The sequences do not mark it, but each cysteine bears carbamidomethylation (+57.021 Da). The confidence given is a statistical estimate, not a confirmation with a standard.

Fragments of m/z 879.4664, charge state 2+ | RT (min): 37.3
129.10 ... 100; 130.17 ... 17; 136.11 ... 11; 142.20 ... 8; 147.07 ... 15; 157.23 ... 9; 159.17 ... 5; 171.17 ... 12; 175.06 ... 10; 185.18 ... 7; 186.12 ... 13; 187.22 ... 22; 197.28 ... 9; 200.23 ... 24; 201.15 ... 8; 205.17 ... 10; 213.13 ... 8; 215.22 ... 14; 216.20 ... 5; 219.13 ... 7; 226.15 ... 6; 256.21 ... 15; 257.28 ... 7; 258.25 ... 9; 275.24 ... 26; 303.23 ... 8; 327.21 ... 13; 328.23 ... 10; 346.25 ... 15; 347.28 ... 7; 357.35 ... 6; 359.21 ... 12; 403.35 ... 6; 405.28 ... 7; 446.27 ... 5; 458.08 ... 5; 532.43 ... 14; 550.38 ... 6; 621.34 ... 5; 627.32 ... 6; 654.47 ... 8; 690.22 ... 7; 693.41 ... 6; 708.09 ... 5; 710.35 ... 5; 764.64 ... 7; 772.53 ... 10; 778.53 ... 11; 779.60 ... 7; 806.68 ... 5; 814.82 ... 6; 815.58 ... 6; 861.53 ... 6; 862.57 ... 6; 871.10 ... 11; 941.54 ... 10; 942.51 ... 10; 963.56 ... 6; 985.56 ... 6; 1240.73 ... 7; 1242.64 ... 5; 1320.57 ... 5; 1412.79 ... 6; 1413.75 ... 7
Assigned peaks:
147.07	y1
275.24	y2
532.43	y5
778.53	y7
941.54	y8
1240.73	y11
772.53	y14^2
215.22	b2
403.35	b4
129.10	y1-H2O
258.25	y2-NH3
197.28	b2-H2O
963.56	b9-NH3
187.22	a2
346.25	b3 or y3
136.11	imm. Y
Ranked matches:
1. LTMGDGNKYFVSVAKK (0.99)
Cleavages seen: 8 of 15 | Residues the ladder does not order: L1-T2, M3-G4, G6-K8, F10-V11, S12-A14

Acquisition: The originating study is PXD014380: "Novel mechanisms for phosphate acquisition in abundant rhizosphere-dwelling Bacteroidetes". This one is from Flavobacterium sp. 316. The study asks how rhizosphere Flavobacterium acquire phosphorus. The model strain Flavobacterium johnsoniae DSM2064 was grown in triplicate cultures in minimal medium with replete or deplete phosphate, and proteins were analysed by label-free shotgun proteomics. Sample conditions: strain: DSM2064 (UW101); treatment: phosphate deplete; dose: 50 µM KH2PO4; medium: Minimal A medium with glucose. The proteins had been digested by trypsin. Which instrument? Orbitrap Fusion ETD. Expect fragment mass errors of up to 0.5 m/z.